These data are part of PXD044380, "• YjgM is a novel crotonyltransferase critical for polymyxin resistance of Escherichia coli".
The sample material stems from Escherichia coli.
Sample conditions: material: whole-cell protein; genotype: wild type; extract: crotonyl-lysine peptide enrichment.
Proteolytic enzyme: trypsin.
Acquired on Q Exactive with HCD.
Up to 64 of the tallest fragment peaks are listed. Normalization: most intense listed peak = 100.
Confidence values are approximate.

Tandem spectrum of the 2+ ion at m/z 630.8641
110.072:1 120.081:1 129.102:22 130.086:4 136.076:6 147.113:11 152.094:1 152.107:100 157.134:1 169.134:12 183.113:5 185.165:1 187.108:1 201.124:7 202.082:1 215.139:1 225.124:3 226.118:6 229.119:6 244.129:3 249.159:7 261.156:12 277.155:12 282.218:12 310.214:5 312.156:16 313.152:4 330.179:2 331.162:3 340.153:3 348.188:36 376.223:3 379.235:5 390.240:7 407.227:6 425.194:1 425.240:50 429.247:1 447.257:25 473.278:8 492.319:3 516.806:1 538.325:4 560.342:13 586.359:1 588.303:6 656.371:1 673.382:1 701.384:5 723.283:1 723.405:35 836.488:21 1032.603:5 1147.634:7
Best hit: LDK[Crotonyl]LYIVSNK
P(correct): 99%
Molecular formula: C59H97N13O17 | Monoisotopic mass: 1259.7125 Da | Precursor mass error: +0.9 ppm | Bonds covered: 9 of 9 | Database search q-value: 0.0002 | Neutral mass: 1259.714 Da | Order not shown by the fragments: none
What each peak is:
  129.102 y1-H2O
  130.086 y1-NH3
  136.076 immonium Y
  147.113 y1
  187.108 internal VS
  201.124 a2
  202.082 internal SN
  229.119 b2
  244.129 y2-NH3
  249.159 internal LY-CO
  261.156 y2
  277.155 internal LY
  282.218 internal K[Crotonyl]L-CO
  310.214 internal K[Crotonyl]L
  312.156 internal DK[Crotonyl]
  330.179 y3-H2O
  331.162 y3-NH3
  348.188 y3
  376.223 internal YIV
  390.240 internal LYI
  407.227 b3-H2O
  425.240 b3
  429.247 y4-H2O
  447.257 y4
  473.278 internal K[Crotonyl]LY
  516.806 y8^2+
  538.325 b4
  560.342 y5
  586.359 internal K[Crotonyl]LYI
  588.303 internal DK[Crotonyl]LY
  701.384 b5
  723.405 y6
  836.488 y7
  1032.603 y8
  1147.634 y9